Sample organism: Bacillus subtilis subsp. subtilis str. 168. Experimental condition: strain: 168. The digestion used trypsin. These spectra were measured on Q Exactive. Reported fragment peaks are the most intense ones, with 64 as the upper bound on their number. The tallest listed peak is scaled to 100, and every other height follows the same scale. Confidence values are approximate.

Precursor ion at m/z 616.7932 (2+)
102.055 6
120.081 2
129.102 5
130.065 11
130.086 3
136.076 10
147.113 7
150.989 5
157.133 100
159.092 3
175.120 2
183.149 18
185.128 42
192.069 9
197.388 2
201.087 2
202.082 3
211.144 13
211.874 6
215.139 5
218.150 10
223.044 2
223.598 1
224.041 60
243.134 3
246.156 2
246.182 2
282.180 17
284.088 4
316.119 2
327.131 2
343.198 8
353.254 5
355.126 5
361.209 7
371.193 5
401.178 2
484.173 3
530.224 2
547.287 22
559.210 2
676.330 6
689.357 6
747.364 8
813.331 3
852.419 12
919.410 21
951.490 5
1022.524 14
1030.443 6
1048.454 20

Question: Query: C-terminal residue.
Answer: The residue is lysine (K).

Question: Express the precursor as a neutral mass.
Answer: First m/z − 1.00728, then × 2: 1231.572 Da.

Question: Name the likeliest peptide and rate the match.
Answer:
- ALEGDAEWE[+14.0157]AK | 0.90

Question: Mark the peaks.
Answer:
| m/z | ion |
|---|---|
| 102.06 | immonium E |
| 129.10 | y1-H2O+ |
| 130.09 | y1-NH3+ |
| 147.11 | y1+ |
| 157.13 | a2+ |
| 159.09 | immonium W |
| 185.13 | b2+ |
| 201.09 | internal AE |
| 215.14 | internal LE-CO |
| 218.15 | y2+ |
| 243.13 | internal LE |
| 343.20 | y3-H2O+ |
| 361.21 | y3+ |
| 371.19 | b4+ |
| 530.22 | internal AEWE[+14.0157] |
| 547.29 | y4+ |
| 676.33 | y5+ |
| 747.36 | y6+ |
| 919.41 | y8+ |
| 1030.44 | y9-H2O+ |
| 1048.45 | y9+ |

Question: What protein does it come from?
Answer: Elongation factor Tu (tuf, P33166), residues 179 to 189.

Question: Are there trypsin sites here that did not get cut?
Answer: No missed cleavages.

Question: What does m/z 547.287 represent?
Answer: mz=547.287; ion=y4+; description=the last 4 residues (WEAK), charge 1+